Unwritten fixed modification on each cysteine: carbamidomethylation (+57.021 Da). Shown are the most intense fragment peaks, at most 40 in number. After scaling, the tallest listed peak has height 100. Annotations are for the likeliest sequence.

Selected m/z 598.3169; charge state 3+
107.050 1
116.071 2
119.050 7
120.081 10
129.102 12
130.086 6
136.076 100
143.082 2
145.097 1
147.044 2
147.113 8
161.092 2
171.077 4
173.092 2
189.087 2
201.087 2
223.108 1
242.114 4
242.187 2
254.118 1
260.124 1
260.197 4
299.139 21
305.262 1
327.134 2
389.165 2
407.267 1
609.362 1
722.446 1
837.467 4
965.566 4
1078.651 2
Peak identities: {"imm Y": 136.076, "a2": 299.139, "y1-H2O": 129.102, "imm F": 120.081, "y1": 147.113, "y1-NH3": 130.086, "int ST-H2O": 171.077, "y2": 260.197, "y7": 837.467, "y8": 965.566, "int STA-H2O": 242.114, "int AE": 201.087, "int STAE": 389.165, "int TA": 173.092, "y2-H2O": 242.187, "int ST": 189.087, "y9": 1078.651, "int ST-CO": 161.092, "b2": 327.134, "y6": 722.446, "y5": 609.362, "y3": 407.267, "int TA-CO": 145.097, "int STA": 260.124}
Candidates, best first:
  YYSTAELKDLTTFLK - 99%
PTMs: none; Elemental formula: C84H129N17O26; Bonds covered: 9 of 14; Measured neutral mass: 1791.929 Da

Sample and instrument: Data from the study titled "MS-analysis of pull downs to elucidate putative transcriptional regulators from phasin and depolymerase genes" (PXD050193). Source species: Cupriavidus necator H16. Experimental condition: strain: Re2058/pCB113 (derived from H16); material: promoter pull-down eluate from crude protein extract; medium: mineral salts medium with canola oil and urea; treatment: promoter DNA pull-down. For digestion, trypsin was used. Note that the instrument was Q Exactive HF. Charge deconvolution was applied to those fragments whose charge was readable.